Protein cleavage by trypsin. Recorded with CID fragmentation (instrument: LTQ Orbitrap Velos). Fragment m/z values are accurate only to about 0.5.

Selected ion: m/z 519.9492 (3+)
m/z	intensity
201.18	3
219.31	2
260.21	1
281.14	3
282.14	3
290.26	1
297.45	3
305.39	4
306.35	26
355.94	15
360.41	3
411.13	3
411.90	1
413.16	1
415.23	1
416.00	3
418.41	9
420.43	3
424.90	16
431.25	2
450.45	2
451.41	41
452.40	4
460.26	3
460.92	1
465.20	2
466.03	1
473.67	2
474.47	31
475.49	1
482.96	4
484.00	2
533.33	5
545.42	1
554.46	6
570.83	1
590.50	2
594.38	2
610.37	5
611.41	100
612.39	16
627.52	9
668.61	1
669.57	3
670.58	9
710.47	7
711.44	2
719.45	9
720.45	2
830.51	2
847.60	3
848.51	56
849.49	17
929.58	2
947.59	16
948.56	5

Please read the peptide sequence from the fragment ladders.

For precursor m/z 519.9492 and charge 3+: neutral mass 1556.826 Da.

The y series is read from the C-terminus and starts from water plus a proton (19.018):
y1 451.41: +432.39 = K(+304.21)
y2 611.41: +160.00 = C(+57.02)
y3 710.47: +99.06 = V
Difference between MH+ and the last y ion: 847.36 = a gap that this step does not resolve

b series | from N-terminus | start H+ (1.007):
b1 418.41: +417.40 = L/I with the terminal +304.21
b2 533.33: +114.92 = D
b3 590.50: +57.17 = G
b4 719.45: +128.95 = E
b5 848.51: +129.06 = E
b6 947.59: +99.08 = V
(MH+ - H2O) less the final b ion: 592.23 = maybe C(+57.02) + K(+304.21); order not shown

Peptide matched to the spectrum: [+304.2054]-LDGEEVC[+57.0215]K[+304.2054], computed mass 1556.833 Da. Caveat: nothing in these steps tells L from I.

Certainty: confident, 99%
Marked peaks:
451.41: y1
611.41: y2
306.35: y2++
710.47: y3
355.94: y3++
420.43: y4++
418.41: b1
533.33: b2
590.50: b3
719.45: b4
360.41: b4++
848.51: b5
424.90: b5++
947.59: b6
474.47: b6++
554.46: b7++
594.38: y2-NH3
830.51: b5-H2O
929.58: b6-H2O
452.40: y1 13C
612.39: y2 13C
711.44: y3 13C
720.45: b4 13C
849.49: b5 13C
948.56: b6 13C